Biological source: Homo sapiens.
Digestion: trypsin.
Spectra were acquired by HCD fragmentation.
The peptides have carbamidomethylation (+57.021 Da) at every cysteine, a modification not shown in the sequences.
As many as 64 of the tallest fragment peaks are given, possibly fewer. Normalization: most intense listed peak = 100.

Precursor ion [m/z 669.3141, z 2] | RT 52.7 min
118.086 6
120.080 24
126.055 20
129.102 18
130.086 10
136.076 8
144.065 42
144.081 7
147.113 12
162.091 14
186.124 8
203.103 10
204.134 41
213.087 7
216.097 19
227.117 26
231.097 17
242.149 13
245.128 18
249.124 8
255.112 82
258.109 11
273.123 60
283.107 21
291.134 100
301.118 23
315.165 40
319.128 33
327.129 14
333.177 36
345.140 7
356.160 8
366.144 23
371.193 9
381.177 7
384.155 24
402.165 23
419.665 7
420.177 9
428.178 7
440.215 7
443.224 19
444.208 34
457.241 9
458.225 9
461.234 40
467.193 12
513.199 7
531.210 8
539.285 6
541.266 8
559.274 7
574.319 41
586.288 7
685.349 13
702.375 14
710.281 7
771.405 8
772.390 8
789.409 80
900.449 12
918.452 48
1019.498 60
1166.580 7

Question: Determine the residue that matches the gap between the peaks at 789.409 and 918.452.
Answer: Subtraction gives 129.043, which matches the residue mass of glutamate (E) (129.043).

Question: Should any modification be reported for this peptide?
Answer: Yes, it is modified: acetylation on the N-terminus.

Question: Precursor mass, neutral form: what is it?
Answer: 1336.614 Da; that is (m/z − 1.00728) times 2.

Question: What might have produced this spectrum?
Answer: {"(ac)-EFTESQLQEGK": "firm, 99%"}

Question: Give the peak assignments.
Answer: 120.080 (Imm-F), 129.102 (y1-H2O), 130.086 (y1-NH3), 144.065 (a1), 147.113 (y1), 186.124 (y2-H2O), 203.103 (internal-TE-CO), 204.134 (y2), 213.087 (internal-TE-H2O), 216.097 (internal-SQ), 231.097 (internal-TE), 242.149 (internal-QL), 249.124 (internal-FT), 258.109 (internal-QE), 291.134 (a2), 301.118 (b2-H2O), 315.165 (y3-H2O), 319.128 (b2), 327.129 (internal-ESQ-H2O), 333.177 (y3), 345.140 (internal-ESQ), 371.193 (internal-LQE), 402.165 (b3-H2O), 420.177 (b3), 443.224 (y4-H2O), 444.208 (y4-NH3), 457.241 (internal-SQLQ), 458.225 (internal-ESQL), 461.234 (y4), 531.210 (b4-H2O), 574.319 (y5), 685.349 (y6-NH3), 702.375 (y6), 771.405 (y7-H2O), 772.390 (y7-NH3), 789.409 (y7), 900.449 (y8-H2O), 918.452 (y8), 1019.498 (y9)